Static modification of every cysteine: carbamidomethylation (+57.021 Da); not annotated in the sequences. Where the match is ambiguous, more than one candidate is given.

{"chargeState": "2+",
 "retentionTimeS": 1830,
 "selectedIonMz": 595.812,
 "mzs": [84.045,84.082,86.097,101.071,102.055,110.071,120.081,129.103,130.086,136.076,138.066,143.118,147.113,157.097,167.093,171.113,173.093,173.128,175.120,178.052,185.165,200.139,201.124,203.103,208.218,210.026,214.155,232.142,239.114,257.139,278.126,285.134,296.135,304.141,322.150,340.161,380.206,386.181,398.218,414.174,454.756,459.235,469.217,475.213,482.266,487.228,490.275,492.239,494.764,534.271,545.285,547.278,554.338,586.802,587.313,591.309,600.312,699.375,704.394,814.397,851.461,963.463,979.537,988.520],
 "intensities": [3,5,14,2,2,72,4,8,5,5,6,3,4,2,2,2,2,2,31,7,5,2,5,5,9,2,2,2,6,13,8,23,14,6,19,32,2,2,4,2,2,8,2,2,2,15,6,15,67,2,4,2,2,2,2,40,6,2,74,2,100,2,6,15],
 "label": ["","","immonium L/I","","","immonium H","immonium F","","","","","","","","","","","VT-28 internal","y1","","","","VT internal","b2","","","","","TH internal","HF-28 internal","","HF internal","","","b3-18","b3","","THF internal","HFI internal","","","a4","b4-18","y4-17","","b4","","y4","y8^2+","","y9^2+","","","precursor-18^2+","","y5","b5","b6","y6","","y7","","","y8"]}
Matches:
  TTHFIVTTDR - high, 99%
Mods: none; Molecular formula: C52H83N15O17; Calculated monoisotopic mass: 1189.6091 Da; Bonds covered: 7 of 9; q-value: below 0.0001; Protein's organism: Amycolatopsis mediterranei

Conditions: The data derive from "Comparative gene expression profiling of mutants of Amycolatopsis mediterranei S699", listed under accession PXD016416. The origin of the sample is Amycolatopsis mediterranei S699. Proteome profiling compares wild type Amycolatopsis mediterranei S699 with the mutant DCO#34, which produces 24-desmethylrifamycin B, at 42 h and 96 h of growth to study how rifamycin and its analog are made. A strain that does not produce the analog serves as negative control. Sample details: material: cells. The proteins were cleaved with trypsin. Note that the instrument was Q Exactive.